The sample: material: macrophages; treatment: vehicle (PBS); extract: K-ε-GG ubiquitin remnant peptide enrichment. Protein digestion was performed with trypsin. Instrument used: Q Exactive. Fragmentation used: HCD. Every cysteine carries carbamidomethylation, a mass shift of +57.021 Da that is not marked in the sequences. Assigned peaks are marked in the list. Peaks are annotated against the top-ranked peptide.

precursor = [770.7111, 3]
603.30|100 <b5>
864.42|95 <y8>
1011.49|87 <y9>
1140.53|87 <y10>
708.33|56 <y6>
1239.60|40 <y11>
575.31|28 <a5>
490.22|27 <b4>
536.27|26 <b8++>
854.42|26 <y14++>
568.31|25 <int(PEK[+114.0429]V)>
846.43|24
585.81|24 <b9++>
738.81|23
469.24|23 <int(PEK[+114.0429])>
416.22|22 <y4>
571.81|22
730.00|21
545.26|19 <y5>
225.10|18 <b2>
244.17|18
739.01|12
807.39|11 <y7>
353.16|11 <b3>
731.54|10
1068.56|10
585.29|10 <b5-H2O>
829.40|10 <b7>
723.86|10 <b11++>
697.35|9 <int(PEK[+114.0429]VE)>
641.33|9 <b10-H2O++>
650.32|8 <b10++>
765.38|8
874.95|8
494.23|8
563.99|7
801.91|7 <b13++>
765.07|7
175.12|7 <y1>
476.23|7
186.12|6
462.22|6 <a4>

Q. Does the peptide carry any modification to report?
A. Yes. Modification entry: a diglycine remnant of ubiquitin on K8.

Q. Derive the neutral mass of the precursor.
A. Mass (neutral) 2309.111 Da, computed as (m/z − 1.00728) × 3.

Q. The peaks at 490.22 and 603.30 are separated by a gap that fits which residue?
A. Delta = 113.08; match: leucine or isoleucine (L/I) (residue mass 113.08).

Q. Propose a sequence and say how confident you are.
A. HSQHLPEK[+114.0429]VEFGVYESGPR - 99%

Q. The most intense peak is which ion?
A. The peak at m/z 603.30 is the ion b5, which here means the first 5 residues (HSQHL), charge 1+.